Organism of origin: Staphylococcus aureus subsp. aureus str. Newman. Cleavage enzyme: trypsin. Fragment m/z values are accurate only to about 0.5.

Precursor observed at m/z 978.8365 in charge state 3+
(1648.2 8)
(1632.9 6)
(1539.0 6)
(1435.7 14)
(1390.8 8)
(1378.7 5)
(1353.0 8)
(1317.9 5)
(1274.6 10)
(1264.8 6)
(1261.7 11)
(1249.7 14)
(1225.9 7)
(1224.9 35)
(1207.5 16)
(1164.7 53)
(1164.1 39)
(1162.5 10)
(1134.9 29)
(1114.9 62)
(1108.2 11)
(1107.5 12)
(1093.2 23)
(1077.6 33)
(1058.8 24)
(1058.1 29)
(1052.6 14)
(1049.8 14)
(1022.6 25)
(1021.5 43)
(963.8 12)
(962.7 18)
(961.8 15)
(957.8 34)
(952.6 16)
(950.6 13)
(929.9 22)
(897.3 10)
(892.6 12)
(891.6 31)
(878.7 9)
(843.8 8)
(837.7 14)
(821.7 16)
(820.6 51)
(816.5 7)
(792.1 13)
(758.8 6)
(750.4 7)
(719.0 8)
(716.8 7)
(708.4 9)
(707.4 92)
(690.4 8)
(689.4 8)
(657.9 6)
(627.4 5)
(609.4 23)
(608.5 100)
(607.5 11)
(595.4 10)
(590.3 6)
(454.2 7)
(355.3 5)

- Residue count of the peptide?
  Peptide length = 27 residues.

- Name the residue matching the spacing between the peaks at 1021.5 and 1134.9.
  The separation is 113.4, consistent with leucine or isoleucine (L/I) at residue mass 113.1.

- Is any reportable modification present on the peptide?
  Yes, specifically a heavy SILAC label on K5 and a heavy SILAC label on K27.

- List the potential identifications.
  AEEEK(+8)LEAIIDGEFQFDAAIVPGVAEK(+8), probability 99%

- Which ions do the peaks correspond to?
  608.5 = y6 | 707.4 = y7 | 1114.9 = b20^2 | 820.6 = y8 | 1021.5 = b9 | 1164.1 = b21^2 | 1224.9 = y12 | 957.8 = y18^2 | 1077.6 = y11 | 891.6 = y9 | 1134.9 = b10 | 1058.1 = b19^2 | 609.4 = y6 isotope | 929.9 = b16^2 | 962.7 = y10 | 821.7 = y8 isotope | 1049.8 = y20^2 | 837.7 = b7 | 1435.7 = b13 | 1249.7 = b11 | 792.1 = b14^2 | 892.6 = y9 isotope | 963.8 = y10 isotope | 595.4 = b5 | 1353.0 = y13 | 843.8 = y16^2 | 1390.8 = b26^2 | 689.4 = y7-H2O | 750.4 = y14^2 | 1225.9 = y12 isotope | 454.2 = y4 | 355.3 = y3

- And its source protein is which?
  Phosphate acetyltransferase (pta, P65862), residues 228 to 254.

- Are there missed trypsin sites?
  No.

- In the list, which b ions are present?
  b5, b7, b9, b10, b11, b13, b14, b16, b19, b20, b21 and b26.